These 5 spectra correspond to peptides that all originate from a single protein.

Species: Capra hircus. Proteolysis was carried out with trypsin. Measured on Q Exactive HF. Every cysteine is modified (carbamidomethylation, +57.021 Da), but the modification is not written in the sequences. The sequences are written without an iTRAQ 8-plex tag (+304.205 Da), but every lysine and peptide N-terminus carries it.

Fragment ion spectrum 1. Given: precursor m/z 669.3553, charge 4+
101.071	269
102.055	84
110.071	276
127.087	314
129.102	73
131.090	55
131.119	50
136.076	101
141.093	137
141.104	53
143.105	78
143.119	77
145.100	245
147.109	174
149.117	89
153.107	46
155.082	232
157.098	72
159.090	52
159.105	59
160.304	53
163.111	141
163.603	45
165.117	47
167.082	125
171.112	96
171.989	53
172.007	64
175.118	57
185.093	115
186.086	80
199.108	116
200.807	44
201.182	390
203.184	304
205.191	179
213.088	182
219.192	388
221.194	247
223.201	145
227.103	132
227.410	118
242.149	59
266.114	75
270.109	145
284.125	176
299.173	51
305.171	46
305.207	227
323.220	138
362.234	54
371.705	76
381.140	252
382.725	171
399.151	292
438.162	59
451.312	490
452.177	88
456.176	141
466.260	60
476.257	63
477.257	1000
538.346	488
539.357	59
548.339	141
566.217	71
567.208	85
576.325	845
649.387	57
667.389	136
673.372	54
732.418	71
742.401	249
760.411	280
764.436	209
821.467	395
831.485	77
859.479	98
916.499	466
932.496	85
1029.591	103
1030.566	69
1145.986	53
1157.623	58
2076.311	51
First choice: GDVPSVGLQGPDADLQGPESK (confidence 99%)
Marked peaks: 451.312 -> y1 | 538.346 -> y2 | 667.389 -> y3 | 764.436 -> y4 | 382.725 -> y4^2 | 821.467 -> y5 | 362.234 -> b1 | 477.257 -> b2 | 576.325 -> b3 | 673.372 -> b4 | 760.411 -> b5 | 859.479 -> b6 | 916.499 -> b7 | 1029.591 -> b8 | 1157.623 -> b9 | 649.387 -> y3-H2O | 932.496 -> y6-NH3 | 466.260 -> y6-H2O^2 | 742.401 -> b5-H2O | 548.339 -> a3 | 732.418 -> a5 | 831.485 -> a6 | 270.109 -> internal-GPD | 284.125 -> internal-PDA | 399.151 -> internal-PDAD | 101.071 -> imm(Q) | 102.055 -> imm(E)

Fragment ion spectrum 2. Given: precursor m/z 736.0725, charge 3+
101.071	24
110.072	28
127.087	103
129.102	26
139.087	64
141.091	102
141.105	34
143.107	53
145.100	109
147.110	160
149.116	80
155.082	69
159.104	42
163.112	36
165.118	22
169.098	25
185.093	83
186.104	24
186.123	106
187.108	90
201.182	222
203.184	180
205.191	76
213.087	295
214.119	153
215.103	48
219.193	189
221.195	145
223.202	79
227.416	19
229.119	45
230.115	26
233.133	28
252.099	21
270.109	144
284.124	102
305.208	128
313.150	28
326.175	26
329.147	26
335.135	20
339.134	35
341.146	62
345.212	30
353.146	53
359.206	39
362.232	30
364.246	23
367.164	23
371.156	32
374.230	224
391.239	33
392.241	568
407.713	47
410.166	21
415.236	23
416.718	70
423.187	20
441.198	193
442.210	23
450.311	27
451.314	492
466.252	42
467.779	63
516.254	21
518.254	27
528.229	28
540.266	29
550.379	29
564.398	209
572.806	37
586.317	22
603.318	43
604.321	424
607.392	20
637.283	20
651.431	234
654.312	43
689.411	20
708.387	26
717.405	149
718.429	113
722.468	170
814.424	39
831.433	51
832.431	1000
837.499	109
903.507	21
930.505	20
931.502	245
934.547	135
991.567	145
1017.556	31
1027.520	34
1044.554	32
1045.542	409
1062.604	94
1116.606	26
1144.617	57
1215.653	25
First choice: SPDIDVNVAGPDASLK (confidence 99%)
Marked peaks: 451.314 -> y1 | 564.398 -> y2 | 651.431 -> y3 | 722.468 -> y4 | 837.499 -> y5 | 934.547 -> y6 | 467.779 -> y6^2 | 991.567 -> y7 | 1062.604 -> y8 | 392.241 -> b1 | 604.321 -> b3 | 717.405 -> b4 | 832.431 -> b5 | 931.502 -> b6 | 1045.542 -> b7 | 1144.617 -> b8 | 1215.653 -> b9 | 586.317 -> b3-H2O | 814.424 -> b5-H2O | 364.246 -> a1 | 689.411 -> a4 | 903.507 -> a6 | 127.087 -> internal-GP-CO | 155.082 -> internal-GP | 185.093 -> internal-PD-CO | 186.123 -> internal-VN-CO | 187.108 -> internal-DV-CO | 213.087 -> internal-PD | 214.119 -> internal-VN | 215.103 -> internal-DV | 229.119 -> internal-DI | 270.109 -> internal-GPD | 284.124 -> internal-PDA | 329.147 -> internal-DVN | 341.146 -> internal-AGPD | 371.156 -> internal-PDAS | 441.198 -> internal-PDID | 540.266 -> internal-PDIDV

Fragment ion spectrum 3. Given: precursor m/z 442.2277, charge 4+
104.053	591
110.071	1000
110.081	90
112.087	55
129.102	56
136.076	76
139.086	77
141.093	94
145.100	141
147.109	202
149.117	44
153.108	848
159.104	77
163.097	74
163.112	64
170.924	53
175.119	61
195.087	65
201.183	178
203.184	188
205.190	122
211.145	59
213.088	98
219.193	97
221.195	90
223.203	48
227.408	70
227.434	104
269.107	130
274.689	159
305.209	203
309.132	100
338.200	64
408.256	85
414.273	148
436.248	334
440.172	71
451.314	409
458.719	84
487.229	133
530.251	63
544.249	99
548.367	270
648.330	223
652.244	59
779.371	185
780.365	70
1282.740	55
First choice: MPDMHGNMPK (confidence 99%)
Marked peaks: 451.314 -> y1 | 548.367 -> y2 | 274.689 -> y2^2 | 436.248 -> b1 | 648.330 -> b3 | 779.371 -> b4 | 458.719 -> b5^2 | 487.229 -> b6^2 | 544.249 -> b7^2 | 408.256 -> a1 | 195.087 -> internal-HG | 213.088 -> internal-PD | 269.107 -> internal-MH | 440.172 -> internal-MHGN | 652.244 -> internal-PDMHGN | 104.053 -> imm(M) | 110.071 -> imm(H) | 305.209 -> tag ion

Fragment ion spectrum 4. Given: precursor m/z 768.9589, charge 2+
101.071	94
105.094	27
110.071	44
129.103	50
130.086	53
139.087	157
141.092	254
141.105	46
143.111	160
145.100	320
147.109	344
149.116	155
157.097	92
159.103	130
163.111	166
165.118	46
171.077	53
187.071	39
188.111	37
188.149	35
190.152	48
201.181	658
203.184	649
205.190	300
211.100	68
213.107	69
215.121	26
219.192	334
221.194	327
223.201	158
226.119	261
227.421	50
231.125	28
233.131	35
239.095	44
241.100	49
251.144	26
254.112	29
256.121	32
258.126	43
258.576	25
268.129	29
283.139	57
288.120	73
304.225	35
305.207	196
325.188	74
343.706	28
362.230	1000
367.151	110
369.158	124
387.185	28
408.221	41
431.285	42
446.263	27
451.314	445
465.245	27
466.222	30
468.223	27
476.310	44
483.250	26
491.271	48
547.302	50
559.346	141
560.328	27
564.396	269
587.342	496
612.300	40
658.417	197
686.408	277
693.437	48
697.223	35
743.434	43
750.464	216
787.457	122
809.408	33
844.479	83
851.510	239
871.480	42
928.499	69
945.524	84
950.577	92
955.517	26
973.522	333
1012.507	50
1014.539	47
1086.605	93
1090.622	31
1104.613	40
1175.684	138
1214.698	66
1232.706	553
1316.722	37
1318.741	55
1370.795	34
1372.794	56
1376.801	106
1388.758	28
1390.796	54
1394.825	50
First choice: GPQVTGELK (confidence 99%)
Marked peaks: 451.314 -> y1 | 564.396 -> y2 | 693.437 -> y3 | 750.464 -> y4 | 851.510 -> y5 | 950.577 -> y6 | 1175.684 -> y8 | 362.230 -> b1 | 587.342 -> b3 | 686.408 -> b4 | 787.457 -> b5 | 844.479 -> b6 | 973.522 -> b7 | 1086.605 -> b8 | 955.517 -> b7-H2O | 431.285 -> a2 | 559.346 -> a3 | 658.417 -> a4 | 945.524 -> a7 | 387.185 -> internal-VTGE | 483.250 -> internal-PQVTG | 101.071 -> imm(Q)

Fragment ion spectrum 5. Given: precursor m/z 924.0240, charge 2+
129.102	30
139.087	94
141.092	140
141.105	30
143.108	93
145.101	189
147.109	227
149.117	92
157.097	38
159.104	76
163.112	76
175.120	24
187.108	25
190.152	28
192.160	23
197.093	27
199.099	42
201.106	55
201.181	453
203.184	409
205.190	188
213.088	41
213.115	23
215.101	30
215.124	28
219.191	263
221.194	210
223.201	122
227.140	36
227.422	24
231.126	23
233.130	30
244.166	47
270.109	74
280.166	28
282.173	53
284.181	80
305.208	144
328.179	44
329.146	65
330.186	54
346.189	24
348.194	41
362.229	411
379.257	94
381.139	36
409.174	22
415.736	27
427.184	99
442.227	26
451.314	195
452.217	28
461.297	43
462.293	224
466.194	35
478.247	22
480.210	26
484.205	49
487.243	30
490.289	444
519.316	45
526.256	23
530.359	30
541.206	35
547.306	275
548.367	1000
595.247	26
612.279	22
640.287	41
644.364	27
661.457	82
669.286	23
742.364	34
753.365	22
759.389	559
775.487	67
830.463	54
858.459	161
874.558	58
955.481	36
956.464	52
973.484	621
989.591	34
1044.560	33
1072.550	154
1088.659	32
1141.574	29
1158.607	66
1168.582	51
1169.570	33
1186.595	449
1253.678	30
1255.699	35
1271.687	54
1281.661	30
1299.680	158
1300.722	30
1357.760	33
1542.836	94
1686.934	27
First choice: GQGPDVDVNLPK (confidence 99%)
Marked peaks: 451.314 -> y1 | 548.367 -> y2 | 661.457 -> y3 | 775.487 -> y4 | 874.558 -> y5 | 989.591 -> y6 | 1088.659 -> y7 | 1300.722 -> y9 | 1357.760 -> y10 | 362.229 -> b1 | 490.289 -> b2 | 547.306 -> b3 | 644.364 -> b4 | 759.389 -> b5 | 858.459 -> b6 | 973.484 -> b7 | 1072.550 -> b8 | 1186.595 -> b9 | 1299.680 -> b10 | 530.359 -> y2-H2O | 742.364 -> b5-NH3 | 955.481 -> b7-H2O | 956.464 -> b7-NH3 | 1168.582 -> b9-H2O | 1169.570 -> b9-NH3 | 1281.661 -> b10-H2O | 462.293 -> a2 | 519.316 -> a3 | 830.463 -> a6 | 1044.560 -> a8 | 1271.687 -> a10 | 187.108 -> internal-DV-CO | 213.088 -> internal-PD | 215.101 -> internal-DV | 270.109 -> internal-GPD | 329.146 -> internal-DVN | 442.227 -> internal-DVNL | 640.287 -> internal-PDVDVN

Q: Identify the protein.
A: AHNAK nucleoprotein (AHNAK, A0A452EQJ4).